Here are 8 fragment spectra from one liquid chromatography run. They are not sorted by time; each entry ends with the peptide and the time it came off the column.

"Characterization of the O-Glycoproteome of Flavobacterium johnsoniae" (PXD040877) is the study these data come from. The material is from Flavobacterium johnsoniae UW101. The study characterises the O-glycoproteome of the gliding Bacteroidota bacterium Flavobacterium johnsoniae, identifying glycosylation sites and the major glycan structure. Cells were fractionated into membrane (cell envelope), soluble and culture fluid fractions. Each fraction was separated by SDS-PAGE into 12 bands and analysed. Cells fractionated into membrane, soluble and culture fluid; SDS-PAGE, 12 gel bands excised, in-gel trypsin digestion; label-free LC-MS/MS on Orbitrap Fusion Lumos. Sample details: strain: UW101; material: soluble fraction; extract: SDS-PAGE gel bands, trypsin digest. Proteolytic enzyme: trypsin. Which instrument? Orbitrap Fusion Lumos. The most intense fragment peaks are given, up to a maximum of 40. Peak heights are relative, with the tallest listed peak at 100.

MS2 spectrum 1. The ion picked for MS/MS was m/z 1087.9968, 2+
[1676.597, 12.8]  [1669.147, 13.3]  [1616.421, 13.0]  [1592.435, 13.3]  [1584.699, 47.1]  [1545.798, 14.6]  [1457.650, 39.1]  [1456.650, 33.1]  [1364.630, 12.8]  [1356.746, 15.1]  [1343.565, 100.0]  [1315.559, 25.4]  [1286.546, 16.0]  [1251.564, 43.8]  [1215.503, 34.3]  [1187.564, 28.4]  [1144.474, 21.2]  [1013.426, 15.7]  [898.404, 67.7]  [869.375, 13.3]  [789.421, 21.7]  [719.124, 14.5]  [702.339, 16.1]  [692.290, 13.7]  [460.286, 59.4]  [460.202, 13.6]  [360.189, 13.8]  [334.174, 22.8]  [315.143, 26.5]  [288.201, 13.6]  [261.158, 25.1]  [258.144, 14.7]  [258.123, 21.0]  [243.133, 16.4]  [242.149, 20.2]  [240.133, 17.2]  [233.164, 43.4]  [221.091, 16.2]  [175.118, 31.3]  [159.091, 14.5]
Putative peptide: YGIAWGAIGAAMDC[Carbamidomethyl]YDTALR - very high
Ion assignments:
m/z 1343.565: y12
m/z 898.404: y7
m/z 460.286: y4
m/z 1584.699: y15
m/z 1457.650: y13 13C
m/z 1215.503: y10
m/z 1456.650: y13
m/z 175.118: y1
m/z 315.143: internal-AWG
m/z 334.174: b3
m/z 1144.474: y9
m/z 258.123: internal-AW
m/z 242.149: internal-GIA
m/z 221.091: b2
m/z 1286.546: y11
m/z 1013.426: y8
m/z 159.091: Imm-W
m/z 288.201: y2
RT: 45.3 min

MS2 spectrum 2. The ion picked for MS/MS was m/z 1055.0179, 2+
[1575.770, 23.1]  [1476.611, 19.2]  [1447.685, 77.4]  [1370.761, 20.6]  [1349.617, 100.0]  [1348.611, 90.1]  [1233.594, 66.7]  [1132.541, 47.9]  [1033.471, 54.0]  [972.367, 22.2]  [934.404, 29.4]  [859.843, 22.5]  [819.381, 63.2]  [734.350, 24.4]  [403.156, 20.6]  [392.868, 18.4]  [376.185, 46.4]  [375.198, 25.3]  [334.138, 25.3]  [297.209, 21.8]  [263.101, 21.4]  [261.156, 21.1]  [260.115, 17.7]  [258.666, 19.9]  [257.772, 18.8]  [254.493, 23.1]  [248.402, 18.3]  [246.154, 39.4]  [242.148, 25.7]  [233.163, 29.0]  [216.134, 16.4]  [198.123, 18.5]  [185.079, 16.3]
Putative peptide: IFDASKVDTVVDVSEEEAR - very high
Ion assignments:
m/z 1349.617: y12 13C
m/z 1348.611: y12
m/z 1447.685: y13
m/z 1233.594: y11
m/z 819.381: y7
m/z 1033.471: y9
m/z 1132.541: y10
m/z 376.185: b3
m/z 246.154: y2
m/z 934.404: y8
m/z 233.163: a2
m/z 375.198: y3
m/z 334.138: internal-FDA
m/z 1575.770: y14
m/z 263.101: internal-FD
m/z 261.156: b2
m/z 198.123: internal-SK-H2O
m/z 216.134: internal-SK
RT: 34.9 min

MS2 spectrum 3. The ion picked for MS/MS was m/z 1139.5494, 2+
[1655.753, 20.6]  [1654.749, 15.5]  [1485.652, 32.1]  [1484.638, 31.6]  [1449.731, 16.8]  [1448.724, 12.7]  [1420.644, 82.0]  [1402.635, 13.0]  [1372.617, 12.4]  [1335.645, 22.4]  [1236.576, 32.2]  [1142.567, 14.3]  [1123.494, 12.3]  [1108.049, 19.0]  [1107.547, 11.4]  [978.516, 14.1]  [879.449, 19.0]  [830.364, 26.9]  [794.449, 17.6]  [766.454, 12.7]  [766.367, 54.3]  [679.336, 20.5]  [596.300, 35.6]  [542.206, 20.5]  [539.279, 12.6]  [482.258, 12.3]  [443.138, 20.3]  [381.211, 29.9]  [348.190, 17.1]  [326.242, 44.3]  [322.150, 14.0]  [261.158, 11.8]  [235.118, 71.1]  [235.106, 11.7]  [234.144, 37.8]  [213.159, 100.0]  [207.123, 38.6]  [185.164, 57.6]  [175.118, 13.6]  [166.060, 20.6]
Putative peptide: VILFSPHPDDDVISM[Oxidation]GGTFSK - very high
Ion assignments:
m/z 213.159: b2
m/z 1420.644: y14-CH4SO
m/z 235.118: internal-PH
m/z 185.164: a2
m/z 766.367: y8-CH4SO
m/z 326.242: b3
m/z 207.123: internal-PH-CO
m/z 234.144: y2
m/z 596.300: y6
m/z 1236.576: b11
m/z 1485.652: y14 13C
m/z 1484.638: y14
m/z 381.211: y3
m/z 830.364: y8
m/z 1335.645: b12
m/z 1655.753: y16-CH4SO 13C
m/z 542.206: internal-PDDDV
m/z 679.336: y7-CH4SO
m/z 443.138: internal-PDDD
m/z 1108.049: parent-CH4SO 2+ 13C
m/z 879.449: y9-CH4SO
m/z 794.449: b7
m/z 348.190: internal-LFS
m/z 1449.731: b13 13C
m/z 1654.749: y16-CH4SO
m/z 978.516: y10-CH4SO
m/z 322.150: internal-SPH
m/z 766.454: a7
m/z 1448.724: b13
m/z 539.279: y5
m/z 482.258: y4
m/z 261.158: internal-LF
m/z 235.106: internal-FS
m/z 1107.547: parent-CH4SO 2+
RT: 36.1 min

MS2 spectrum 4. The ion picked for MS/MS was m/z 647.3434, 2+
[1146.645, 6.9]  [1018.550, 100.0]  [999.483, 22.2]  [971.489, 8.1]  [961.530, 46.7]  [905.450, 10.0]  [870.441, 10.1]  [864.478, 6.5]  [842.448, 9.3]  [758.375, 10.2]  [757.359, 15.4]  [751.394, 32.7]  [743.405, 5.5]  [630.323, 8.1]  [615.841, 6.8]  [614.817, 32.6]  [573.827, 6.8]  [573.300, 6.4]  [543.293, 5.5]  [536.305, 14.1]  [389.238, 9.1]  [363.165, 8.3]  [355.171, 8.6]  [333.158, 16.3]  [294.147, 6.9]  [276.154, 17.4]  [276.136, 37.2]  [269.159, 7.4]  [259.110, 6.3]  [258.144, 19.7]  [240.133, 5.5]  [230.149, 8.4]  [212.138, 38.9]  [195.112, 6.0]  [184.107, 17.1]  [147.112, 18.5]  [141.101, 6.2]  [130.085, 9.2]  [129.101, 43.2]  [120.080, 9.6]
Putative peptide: M[Oxidation]KGPISQFIEK - very high
Ion assignments:
m/z 961.530: y8
m/z 129.101: y1-H2O
m/z 212.138: b2-CH4SO
m/z 276.136: b2
m/z 751.394: y6
m/z 258.144: y2-H2O
m/z 147.112: y1
m/z 276.154: y2
m/z 333.158: b3
m/z 536.305: y4
m/z 905.450: b8
m/z 120.080: Imm-F
m/z 130.085: y1-NH3
m/z 389.238: y3
m/z 363.165: internal-SQF
m/z 630.323: b6
m/z 269.159: b3-CH4SO
m/z 1146.645: y10
m/z 573.827: y10 2+
m/z 864.478: y7
m/z 573.300: internal-PISQF
m/z 259.110: b2-NH3
m/z 543.293: b5
RT: 26.9 min

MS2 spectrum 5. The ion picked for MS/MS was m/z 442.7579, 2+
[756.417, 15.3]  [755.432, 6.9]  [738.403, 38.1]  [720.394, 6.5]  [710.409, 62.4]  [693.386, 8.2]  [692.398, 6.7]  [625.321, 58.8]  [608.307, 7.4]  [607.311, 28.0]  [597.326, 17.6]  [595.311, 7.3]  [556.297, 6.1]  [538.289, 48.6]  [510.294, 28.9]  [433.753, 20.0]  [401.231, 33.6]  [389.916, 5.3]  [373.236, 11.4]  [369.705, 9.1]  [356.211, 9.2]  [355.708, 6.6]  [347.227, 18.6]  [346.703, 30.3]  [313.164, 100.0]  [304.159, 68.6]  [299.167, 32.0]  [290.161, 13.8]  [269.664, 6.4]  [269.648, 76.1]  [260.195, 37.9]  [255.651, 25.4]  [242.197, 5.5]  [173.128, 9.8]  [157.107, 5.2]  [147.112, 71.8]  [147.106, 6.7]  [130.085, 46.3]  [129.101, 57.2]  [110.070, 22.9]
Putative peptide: RIMHSLK - high
Ion assignments:
m/z 313.164: b5 2+
m/z 269.648: b4 2+
m/z 147.112: y1
m/z 304.159: b5-H2O 2+
m/z 710.409: a6
m/z 625.321: b5
m/z 129.101: y1-H2O
m/z 538.289: b4
m/z 130.085: y1-NH3
m/z 738.403: b6
m/z 260.195: y2
m/z 401.231: b3
m/z 510.294: a4
m/z 607.311: b5-H2O
m/z 110.070: Imm-H
m/z 433.753: parent-H2O 2+
m/z 347.227: y3
m/z 597.326: a5
m/z 373.236: a3
m/z 369.705: b6 2+
m/z 720.394: b6-H2O
m/z 242.197: a2
RT: 18.6 min

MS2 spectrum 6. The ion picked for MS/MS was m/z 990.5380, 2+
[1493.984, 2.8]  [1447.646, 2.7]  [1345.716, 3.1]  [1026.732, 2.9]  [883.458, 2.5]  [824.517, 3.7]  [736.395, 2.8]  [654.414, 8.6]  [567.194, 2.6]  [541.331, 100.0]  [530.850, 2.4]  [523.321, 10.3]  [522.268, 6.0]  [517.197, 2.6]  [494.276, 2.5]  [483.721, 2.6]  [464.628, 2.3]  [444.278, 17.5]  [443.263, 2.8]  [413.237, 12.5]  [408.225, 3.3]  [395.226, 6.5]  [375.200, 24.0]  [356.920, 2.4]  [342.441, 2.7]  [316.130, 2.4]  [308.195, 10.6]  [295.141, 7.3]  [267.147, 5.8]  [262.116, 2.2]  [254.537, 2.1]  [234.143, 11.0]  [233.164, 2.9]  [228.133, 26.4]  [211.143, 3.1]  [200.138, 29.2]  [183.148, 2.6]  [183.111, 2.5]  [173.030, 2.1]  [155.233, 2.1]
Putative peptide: NIFFLTADSFGILPPISK - very high
Ion assignments:
m/z 541.331: y5
m/z 200.138: a2
m/z 228.133: b2
m/z 375.200: b3
m/z 444.278: y4
m/z 234.143: y2
m/z 308.195: internal-LPP
m/z 523.321: y5-H2O
m/z 654.414: y6
m/z 295.141: internal-FF
m/z 395.226: internal-PPIS
m/z 522.268: b4
m/z 267.147: internal-FF-CO
m/z 824.517: y8
m/z 408.225: internal-IFF
m/z 211.143: internal-LP
m/z 1345.716: y13
m/z 736.395: b6
m/z 183.148: internal-LP-CO
m/z 494.276: a4
RT: 51.1 min

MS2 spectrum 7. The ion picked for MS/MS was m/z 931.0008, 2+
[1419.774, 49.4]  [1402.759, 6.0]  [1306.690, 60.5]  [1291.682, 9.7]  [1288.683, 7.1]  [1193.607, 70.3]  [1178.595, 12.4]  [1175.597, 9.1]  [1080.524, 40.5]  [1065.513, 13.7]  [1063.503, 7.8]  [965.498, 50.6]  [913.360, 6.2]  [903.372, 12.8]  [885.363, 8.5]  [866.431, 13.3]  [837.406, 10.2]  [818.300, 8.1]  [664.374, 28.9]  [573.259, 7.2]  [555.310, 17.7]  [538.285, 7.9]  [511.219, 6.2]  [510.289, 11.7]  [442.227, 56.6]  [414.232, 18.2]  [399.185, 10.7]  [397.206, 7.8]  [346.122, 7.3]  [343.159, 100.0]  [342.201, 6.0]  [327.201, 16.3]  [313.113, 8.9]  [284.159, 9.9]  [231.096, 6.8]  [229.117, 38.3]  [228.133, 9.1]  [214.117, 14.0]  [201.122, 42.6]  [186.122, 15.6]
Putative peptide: DLNVLIIDVSDRDFVK - very high
Ion assignments:
m/z 343.159: b3
m/z 1193.607: y10
m/z 1306.690: y11
m/z 442.227: b4
m/z 965.498: y8
m/z 1419.774: y12
m/z 201.122: a2
m/z 1080.524: y9
m/z 229.117: b2
m/z 664.374: y5
m/z 414.232: a4
m/z 555.310: b5
m/z 327.201: internal-LNV
m/z 186.122: internal-NV-CO
m/z 214.117: internal-NV
m/z 866.431: y7
m/z 228.133: internal-LN
m/z 1175.597: y10-H2O
m/z 538.285: b5-NH3
m/z 1063.503: y9-NH3
m/z 1288.683: y11-H2O
m/z 1402.759: y12-NH3
m/z 342.201: internal-IID
RT: 43.2 min

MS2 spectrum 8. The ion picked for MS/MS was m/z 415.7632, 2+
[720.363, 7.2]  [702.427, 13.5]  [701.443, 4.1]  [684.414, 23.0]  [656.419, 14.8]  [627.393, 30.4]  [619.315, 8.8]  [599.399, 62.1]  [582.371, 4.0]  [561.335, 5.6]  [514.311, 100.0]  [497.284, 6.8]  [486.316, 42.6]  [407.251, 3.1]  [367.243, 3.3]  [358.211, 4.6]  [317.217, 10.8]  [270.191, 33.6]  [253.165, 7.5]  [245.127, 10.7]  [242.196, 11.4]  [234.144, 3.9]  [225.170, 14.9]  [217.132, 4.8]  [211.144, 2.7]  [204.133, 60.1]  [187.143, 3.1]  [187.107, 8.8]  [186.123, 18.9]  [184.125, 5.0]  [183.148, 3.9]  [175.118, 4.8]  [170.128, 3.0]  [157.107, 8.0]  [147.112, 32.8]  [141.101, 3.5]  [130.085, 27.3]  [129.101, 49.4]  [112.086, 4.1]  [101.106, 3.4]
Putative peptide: RIPFLGK - very high
Ion assignments:
m/z 514.311: b4
m/z 599.399: a5
m/z 204.133: y2
m/z 129.101: y1-H2O
m/z 486.316: a4
m/z 270.191: b2
m/z 147.112: y1
m/z 627.393: b5
m/z 130.085: y1-NH3
m/z 684.414: b6
m/z 186.123: y2-H2O
m/z 656.419: a6
m/z 242.196: a2
m/z 317.217: y3
m/z 245.127: internal-PF
m/z 187.107: y2-NH3
m/z 253.165: b2-NH3
m/z 497.284: b4-NH3
m/z 561.335: y5
m/z 217.132: internal-PF-CO
m/z 358.211: internal-IPF
m/z 112.086: Imm-R-NH3
m/z 183.148: internal-IP-CO
m/z 101.106: Imm-K
m/z 367.243: b3
m/z 407.251: parent-NH3 2+
m/z 211.144: internal-IP
RT: 28.2 min